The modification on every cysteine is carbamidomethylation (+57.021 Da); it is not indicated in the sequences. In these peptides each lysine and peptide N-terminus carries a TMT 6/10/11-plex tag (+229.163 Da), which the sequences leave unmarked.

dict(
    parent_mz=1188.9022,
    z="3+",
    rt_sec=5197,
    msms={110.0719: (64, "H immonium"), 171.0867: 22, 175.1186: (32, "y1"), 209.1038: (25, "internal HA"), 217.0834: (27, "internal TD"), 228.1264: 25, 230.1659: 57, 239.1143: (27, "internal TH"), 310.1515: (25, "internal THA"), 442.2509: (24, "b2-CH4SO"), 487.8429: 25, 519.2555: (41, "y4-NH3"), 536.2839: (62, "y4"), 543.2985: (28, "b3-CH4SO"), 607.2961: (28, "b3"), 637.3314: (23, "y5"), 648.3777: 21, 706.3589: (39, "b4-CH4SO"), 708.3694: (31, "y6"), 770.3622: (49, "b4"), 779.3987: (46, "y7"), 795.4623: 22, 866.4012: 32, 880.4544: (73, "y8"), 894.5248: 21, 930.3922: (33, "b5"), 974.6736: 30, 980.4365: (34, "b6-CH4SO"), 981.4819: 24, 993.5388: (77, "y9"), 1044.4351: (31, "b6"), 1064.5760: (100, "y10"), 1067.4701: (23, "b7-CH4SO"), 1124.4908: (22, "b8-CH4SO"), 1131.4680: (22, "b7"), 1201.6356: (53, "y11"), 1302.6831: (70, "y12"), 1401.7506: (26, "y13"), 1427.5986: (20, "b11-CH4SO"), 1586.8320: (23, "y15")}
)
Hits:
#1 M(+15.99)ETYCNSGSTDTSSVINAVTHALTAATPYTR, 0.99
Share of listed intensity explained: 81%
Backbone bonds with an ion: 17 of 30
Protein's organism: Mus musculus
Precursor neutral mass: 3563.685 Da
Order not shown by the fragments: M1-T3, G8-I16, N17-A18, P28-T30

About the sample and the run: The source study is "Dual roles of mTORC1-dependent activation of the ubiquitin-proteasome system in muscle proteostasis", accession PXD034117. Material from Mus musculus was analysed. The digestion used trypsin. The spectra were recorded on Q Exactive HF.